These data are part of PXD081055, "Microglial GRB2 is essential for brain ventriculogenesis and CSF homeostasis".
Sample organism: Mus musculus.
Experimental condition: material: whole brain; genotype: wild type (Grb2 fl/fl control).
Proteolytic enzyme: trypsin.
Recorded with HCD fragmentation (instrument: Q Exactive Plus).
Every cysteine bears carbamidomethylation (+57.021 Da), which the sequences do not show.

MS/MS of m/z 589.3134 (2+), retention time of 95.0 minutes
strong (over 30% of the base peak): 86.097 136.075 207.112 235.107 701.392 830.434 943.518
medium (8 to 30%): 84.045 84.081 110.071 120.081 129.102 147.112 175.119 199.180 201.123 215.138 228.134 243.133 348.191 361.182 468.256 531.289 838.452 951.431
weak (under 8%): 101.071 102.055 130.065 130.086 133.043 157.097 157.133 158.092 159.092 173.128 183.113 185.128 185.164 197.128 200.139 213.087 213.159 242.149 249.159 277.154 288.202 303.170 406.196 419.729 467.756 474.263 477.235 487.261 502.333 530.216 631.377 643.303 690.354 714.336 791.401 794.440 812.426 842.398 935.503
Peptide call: AYLELGGLGER 70% or AYIELGGLGER 25%
Neutral mass: 1176.612 Da
Annotated peaks (top candidate):
84.045 → Imm-E-H2O
86.097 → Imm-L/I
102.055 → Imm-E
136.075 → Imm-Y
158.092 → y1-NH3
175.119 → y1
207.112 → a2
215.138 → internal-LE-CO
228.134 → internal-LGG
235.107 → b2
243.133 → internal-LE
249.159 → internal-YL-CO
277.154 → internal-YL
348.191 → b3
361.182 → y3
406.196 → internal-YLE
474.263 → y4
477.235 → b4
531.289 → y5
701.392 → y7
812.426 → y8-H2O
830.434 → y8
943.518 → y9